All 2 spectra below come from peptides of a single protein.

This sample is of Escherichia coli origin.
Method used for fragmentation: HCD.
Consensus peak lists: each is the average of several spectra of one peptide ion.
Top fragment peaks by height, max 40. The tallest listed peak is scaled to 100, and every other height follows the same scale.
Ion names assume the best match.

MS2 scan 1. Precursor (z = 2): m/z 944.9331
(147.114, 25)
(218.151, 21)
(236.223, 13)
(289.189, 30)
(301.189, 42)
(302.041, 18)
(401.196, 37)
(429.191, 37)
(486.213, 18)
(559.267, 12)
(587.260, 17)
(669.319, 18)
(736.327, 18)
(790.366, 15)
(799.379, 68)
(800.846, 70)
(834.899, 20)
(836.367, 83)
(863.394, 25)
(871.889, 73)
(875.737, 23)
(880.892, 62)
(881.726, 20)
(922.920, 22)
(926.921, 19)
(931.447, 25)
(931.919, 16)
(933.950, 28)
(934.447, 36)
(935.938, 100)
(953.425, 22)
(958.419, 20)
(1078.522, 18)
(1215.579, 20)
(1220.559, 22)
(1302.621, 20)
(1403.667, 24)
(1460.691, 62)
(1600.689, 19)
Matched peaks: 147.114 is y1; 218.151 is y2; 289.189 is y3; 401.196 is a4; 429.191 is b4; 486.213 is b5; 559.267 is a6; 587.260 is b6; 669.319 is y6; 790.366 is y14-H2O 2+; 799.379 is y14 2+; 800.846 is b14 2+; 834.899 is y15 2+; 836.367 is b15 2+; 863.394 is y16 2+; 871.889 is b16 2+; 931.447 is y8; 935.938 is precursor-H2O 2+; 958.419 is b9; 1078.522 is y9; 1215.579 is y10; 1220.559 is b11; 1302.621 is y11; 1403.667 is y12; 1460.691 is y13; 1600.689 is b14
Peptide: YGAHGTSHFYVTQEAAK, carrying a sodium ion in place of a proton (+21.982 Da) at an undetermined site, probability 99%

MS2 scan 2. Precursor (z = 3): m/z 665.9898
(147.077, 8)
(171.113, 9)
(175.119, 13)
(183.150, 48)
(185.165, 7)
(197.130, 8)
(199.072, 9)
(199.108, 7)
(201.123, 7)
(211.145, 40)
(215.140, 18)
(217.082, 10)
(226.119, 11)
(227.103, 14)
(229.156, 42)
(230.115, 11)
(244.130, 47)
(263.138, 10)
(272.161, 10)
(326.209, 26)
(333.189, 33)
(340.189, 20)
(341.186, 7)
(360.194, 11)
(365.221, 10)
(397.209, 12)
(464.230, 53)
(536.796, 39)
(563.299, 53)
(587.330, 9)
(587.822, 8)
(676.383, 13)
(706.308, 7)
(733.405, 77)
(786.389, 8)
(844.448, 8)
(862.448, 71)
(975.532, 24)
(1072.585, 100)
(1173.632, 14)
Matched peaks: 171.113 is int GL; 175.119 is y1; 183.150 is int PL-CO; 197.130 is int LT-H2O; 199.072 is int DT-H2O; 199.108 is int TP; 211.145 is int PL; 215.140 is int LT; 217.082 is int DT; 272.161 is int GLT; 333.189 is y3; 340.189 is int PLE; 397.209 is int PLEG; 464.230 is y4; 536.796 is y10 2+; 563.299 is y5; 676.383 is y6; 733.405 is y7; 862.448 is y8; 975.532 is y9; 1072.585 is y10; 1173.632 is y11
Peptide: CVDTSM(ox)GLTPLEGLVMGTR, probability 99%

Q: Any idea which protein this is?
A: Acetate kinase (ackA, P0A6A3).

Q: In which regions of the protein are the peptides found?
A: YGAHGTSHFYVTQEAAK (179-195), CVDTSMGLTPLEGLVMGTR (225-243).

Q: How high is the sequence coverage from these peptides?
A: Coverage by residue: 36 of 400 (9%).